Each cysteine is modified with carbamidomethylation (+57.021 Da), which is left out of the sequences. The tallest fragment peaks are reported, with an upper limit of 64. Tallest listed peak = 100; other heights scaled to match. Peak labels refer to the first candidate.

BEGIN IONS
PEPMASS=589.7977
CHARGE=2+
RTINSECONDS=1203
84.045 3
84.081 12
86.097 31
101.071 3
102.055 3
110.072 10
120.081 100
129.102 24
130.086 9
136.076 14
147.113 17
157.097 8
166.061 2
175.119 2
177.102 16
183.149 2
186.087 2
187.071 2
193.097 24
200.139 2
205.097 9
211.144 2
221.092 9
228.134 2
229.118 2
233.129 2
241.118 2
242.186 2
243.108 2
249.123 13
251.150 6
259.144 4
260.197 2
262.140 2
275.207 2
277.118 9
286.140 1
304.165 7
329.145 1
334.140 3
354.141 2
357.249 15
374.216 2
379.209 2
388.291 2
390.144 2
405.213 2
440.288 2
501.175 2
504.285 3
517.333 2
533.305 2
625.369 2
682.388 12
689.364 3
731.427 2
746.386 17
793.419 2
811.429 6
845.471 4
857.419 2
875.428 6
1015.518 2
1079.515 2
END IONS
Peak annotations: 84.045 [E-H2O immonium], 84.081 [K-NH3 immonium], 86.097 [L/I immonium], 101.071 [Q immonium], 102.055 [E immonium], 120.081 [F immonium], 129.102 [a2], 130.086 [y1-NH3], 147.113 [y1], 157.097 [b2], 177.102 [int. GF-CO], 183.149 [int. PL-CO], 186.087 [int. GQ], 187.071 [int. EG], 205.097 [int. GF], 211.144 [int. PL], 242.186 [y2-H2O], 243.108 [int. GGQ], 249.123 [int. FE-CO], 260.197 [y2], 277.118 [int. FE], 304.165 [b3], 334.140 [int. GFE], 357.249 [y3], 390.144 [int. GGQM[Oxidation]], 440.288 [y4-CH4SO], 504.285 [y4], 625.369 [y6-CH4SO], 682.388 [y7-CH4SO], 689.364 [y6], 746.386 [y7], 811.429 [y8-CH4SO], 857.419 [y8-H2O], 875.428 [y8], 1015.518 [y10-CH4SO], 1079.515 [y10]
Assignment: VGFEGGQM[Oxidation]PLK
Match confidence: 0.99
Chemical formula: C52H83N13O16S
Monoisotopic mass: 1177.5801 Da
Intensity explained: 77%
Bond coverage: 9 of 10
Organism: Aliivibrio salmonicida
Stretches of unproven order: G6-Q7
Probably co-isolated: GYLNDVELKK, charge 2, m/z 589.82; its peaks: 221.092 [b2], 275.207 [y2], 388.291 [y3], 517.333 [y4], 731.427 [y6], 845.471 [y7]

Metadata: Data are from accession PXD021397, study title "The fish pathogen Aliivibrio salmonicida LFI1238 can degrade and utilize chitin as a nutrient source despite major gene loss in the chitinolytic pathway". Species sampled: Aliivibrio salmonicida LFI1238. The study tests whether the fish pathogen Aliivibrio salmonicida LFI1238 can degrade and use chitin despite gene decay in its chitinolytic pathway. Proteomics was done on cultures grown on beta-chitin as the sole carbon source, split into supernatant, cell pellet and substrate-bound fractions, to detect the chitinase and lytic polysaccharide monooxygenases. Digestion enzyme: trypsin. Peptides were fragmented with HCD and the spectra were recorded on Q Exactive.